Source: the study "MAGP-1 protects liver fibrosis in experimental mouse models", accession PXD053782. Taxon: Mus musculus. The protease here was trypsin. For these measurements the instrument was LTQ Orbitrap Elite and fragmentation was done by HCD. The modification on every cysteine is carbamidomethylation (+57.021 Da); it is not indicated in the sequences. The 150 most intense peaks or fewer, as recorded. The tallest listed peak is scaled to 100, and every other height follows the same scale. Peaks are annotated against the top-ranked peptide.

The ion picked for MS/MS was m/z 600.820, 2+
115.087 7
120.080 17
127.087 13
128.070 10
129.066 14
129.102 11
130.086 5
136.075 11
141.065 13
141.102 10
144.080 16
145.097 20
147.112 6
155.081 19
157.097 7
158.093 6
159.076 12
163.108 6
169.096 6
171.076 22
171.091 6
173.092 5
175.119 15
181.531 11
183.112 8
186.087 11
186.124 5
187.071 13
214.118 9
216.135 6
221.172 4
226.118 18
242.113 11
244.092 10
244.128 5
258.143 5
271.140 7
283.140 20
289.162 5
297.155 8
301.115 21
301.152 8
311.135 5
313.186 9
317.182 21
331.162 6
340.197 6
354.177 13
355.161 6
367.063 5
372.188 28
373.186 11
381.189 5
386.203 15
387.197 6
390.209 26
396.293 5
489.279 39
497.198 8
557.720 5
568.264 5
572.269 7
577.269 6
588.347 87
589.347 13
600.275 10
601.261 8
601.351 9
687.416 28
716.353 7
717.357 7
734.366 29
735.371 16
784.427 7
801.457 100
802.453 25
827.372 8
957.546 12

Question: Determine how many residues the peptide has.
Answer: Residue count: 13.

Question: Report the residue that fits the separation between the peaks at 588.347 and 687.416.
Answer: The interval measures 99.069 and matches valine (V), residue mass 99.068.

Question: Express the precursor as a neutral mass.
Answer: 1199.625 Da [(m/z − 1.00728) × 2].

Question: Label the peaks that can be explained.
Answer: 175.119 -> y1; 289.162 -> y3; 390.209 -> y4; 489.279 -> y5; 588.347 -> y6; 687.416 -> y7; 801.457 -> y8; 957.546 -> y10; 129.066 -> b2; 244.092 -> b3; 301.115 -> b4; 158.093 -> y1-NH3; 373.186 -> y4-NH3; 784.427 -> y8-NH3; 497.198 -> b6-NH3; 129.102 -> int(GV-CO); 141.065 -> int(TG-H2O); 157.097 -> int(GV); 159.076 -> int(TG); 186.124 -> int(VN-CO); 214.118 -> int(VN); 258.143 -> int(VTG); 271.140 -> int(GVN); 313.186 -> int(VNV); 589.347 -> y6 iso1

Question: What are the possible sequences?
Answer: AGDGVNVVVTGGR
ID confidence: near certain

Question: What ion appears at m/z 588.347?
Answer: The annotation at m/z 588.347 is y6, which stands for the last 6 residues (VVTGGR), charge 1+.

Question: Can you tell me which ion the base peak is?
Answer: The ion y8 gives the peak at m/z 801.457; it corresponds to the last 8 residues (NVVVTGGR), charge 1+.

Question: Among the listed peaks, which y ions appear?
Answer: y1, y3, y4, y5, y6, y7, y8 and y10.